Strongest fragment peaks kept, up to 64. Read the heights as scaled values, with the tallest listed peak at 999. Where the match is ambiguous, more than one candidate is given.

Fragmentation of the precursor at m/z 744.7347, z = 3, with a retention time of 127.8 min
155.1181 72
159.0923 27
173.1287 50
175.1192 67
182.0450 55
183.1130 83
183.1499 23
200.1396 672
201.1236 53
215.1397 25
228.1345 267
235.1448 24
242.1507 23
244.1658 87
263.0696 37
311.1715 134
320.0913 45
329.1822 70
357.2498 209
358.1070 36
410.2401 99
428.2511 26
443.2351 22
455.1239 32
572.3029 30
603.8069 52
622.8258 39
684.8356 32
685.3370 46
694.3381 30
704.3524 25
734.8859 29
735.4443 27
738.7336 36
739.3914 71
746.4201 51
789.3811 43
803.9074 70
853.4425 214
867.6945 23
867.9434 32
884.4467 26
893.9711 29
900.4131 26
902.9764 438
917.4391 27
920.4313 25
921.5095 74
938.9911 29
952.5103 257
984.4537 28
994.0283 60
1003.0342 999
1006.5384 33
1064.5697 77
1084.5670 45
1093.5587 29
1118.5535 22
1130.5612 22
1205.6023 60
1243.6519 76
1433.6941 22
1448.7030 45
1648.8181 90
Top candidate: NITVVVELRDGDGEYSKPLK (0.99)
Elemental formula: C98H162N26O33 | Monoisotopic mass: 2231.1798 Da | Error: +1.1 ppm | Protein match: Zizimin, isoform K (Ziz, M9PCG3) | Species: Drosophila melanogaster | Measured neutral mass: 2231.182 Da | Residues whose order the peaks leave open: N1-I2, L8-D10, G11-D12, G13-E14, Y15-K17, P18-K20
Ion assignments:
155.1181 72 none
159.0923 27 none
173.1287 50 internal-TV-CO
175.1192 67 none
182.0450 55 none
183.1130 83 internal-TV-H2O
183.1499 23 none
200.1396 672 a2
201.1236 53 internal-TV
215.1397 25 internal-IT
228.1345 267 b2
235.1448 24 none
242.1507 23 none
244.1658 87 none
263.0696 37 none
311.1715 134 b3-H2O
320.0913 45 none
329.1822 70 b3
357.2498 209 y3
358.1070 36 none
410.2401 99 b4-H2O
428.2511 26 b4
443.2351 22 none
455.1239 32 none
572.3029 30 none
603.8069 52 none
622.8258 39 none
684.8356 32 none
685.3370 46 none
694.3381 30 none
704.3524 25 none
734.8859 29 none
735.4443 27 y6
738.7336 36 parent-H2O 3+
739.3914 71 y13 2+
746.4201 51 none
789.3811 43 none
803.9074 70 y14 2+
853.4425 214 y15 2+
867.6945 23 none
867.9434 32 none
884.4467 26 none
893.9711 29 y16-H2O 2+
900.4131 26 none
902.9764 438 y16 2+
917.4391 27 none
920.4313 25 none
921.5095 74 y8
938.9911 29 none
952.5103 257 y17 2+
984.4537 28 none
994.0283 60 y18-H2O 2+
1003.0342 999 y18 2+
1006.5384 33 none
1064.5697 77 none
1084.5670 45 none
1093.5587 29 y10
1118.5535 22 none
1130.5612 22 none
1205.6023 60 none
1243.6519 76 none
1433.6941 22 none
1448.7030 45 none
1648.8181 90 none

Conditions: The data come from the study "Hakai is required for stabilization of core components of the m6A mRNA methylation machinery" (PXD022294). Source species: Drosophila melanogaster. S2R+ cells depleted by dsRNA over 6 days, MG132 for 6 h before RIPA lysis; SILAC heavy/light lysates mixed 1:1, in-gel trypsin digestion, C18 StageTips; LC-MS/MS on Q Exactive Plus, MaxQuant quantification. Experimental condition: strain: S2R+; material: cells; genotype: control knockdown (lacZ dsRNA). Proteolysis was carried out with trypsin. Mass spectrometer Q Exactive Plus, fragmentation HCD.